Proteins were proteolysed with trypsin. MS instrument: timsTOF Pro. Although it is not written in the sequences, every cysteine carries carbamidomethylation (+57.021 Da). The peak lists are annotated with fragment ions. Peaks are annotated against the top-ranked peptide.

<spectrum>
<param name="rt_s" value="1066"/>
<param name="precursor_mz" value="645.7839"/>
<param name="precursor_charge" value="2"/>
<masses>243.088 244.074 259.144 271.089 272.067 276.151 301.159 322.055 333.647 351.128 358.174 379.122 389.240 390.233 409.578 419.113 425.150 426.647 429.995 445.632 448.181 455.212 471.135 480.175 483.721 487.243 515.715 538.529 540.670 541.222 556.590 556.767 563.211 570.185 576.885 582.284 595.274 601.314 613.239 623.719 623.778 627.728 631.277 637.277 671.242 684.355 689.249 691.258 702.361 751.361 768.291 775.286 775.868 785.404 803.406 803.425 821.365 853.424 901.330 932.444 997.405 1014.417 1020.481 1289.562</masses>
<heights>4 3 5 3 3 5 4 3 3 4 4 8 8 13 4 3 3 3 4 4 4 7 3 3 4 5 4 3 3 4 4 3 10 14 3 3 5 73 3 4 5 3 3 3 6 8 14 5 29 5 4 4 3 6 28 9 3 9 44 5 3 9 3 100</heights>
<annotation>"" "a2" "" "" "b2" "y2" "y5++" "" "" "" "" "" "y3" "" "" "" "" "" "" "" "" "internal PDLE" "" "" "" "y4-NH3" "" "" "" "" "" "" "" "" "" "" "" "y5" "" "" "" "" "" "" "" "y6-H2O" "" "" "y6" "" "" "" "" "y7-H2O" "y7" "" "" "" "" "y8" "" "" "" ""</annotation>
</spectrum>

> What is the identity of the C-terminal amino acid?
Lysine, i.e. K.

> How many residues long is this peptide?
11 residues long.

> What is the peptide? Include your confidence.
[Gln->pyro-Glu]-QCSETTPDLEK
Match confidence: probable, 90%

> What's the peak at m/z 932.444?
The ion at m/z 932.444 is y8, corresponding to the last 8 residues (ETTPDLEK), charge 1+.